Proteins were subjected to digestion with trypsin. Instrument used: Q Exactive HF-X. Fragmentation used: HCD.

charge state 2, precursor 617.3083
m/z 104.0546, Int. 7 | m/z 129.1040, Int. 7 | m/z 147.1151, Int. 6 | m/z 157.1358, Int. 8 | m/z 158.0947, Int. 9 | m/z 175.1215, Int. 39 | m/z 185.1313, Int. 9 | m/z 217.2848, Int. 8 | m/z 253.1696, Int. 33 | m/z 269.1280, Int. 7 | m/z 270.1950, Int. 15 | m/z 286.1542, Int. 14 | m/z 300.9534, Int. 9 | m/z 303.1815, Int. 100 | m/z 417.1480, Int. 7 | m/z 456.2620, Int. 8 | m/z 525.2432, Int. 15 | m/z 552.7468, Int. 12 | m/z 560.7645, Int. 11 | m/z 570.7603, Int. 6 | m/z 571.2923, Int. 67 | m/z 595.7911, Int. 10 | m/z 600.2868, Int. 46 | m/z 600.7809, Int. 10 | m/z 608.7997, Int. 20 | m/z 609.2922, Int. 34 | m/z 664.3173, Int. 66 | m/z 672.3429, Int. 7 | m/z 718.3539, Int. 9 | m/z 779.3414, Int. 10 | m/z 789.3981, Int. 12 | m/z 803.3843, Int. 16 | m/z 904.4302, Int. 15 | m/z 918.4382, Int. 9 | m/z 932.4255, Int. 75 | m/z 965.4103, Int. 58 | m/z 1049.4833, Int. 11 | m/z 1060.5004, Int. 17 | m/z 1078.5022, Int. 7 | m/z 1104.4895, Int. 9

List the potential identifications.
IAMEANGDKER
How sure: very strong, 99%

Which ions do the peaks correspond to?
104.0546 (imm. M), 157.1358 (a2), 158.0947 (y1-NH3), 175.1215 (y1), 185.1313 (b2), 286.1542 (y2-H2O), 525.2432 (y9++), 560.7645 (y10++), 608.7997 (parent-NH3++), 718.3539 (y6), 789.3981 (y7), 918.4382 (y8), 1049.4833 (y9)
Apparently also in the isolation window: LRGEDTMEQR (2+), giving 270.1950 (b2), 303.1815 (y2), 456.2620 (b4), 571.2923 (b5), 664.3173 (y5), 672.3429 (b6), 779.3414 (y6), 803.3843 (b7), 932.4255 (b8), 965.4103 (y8)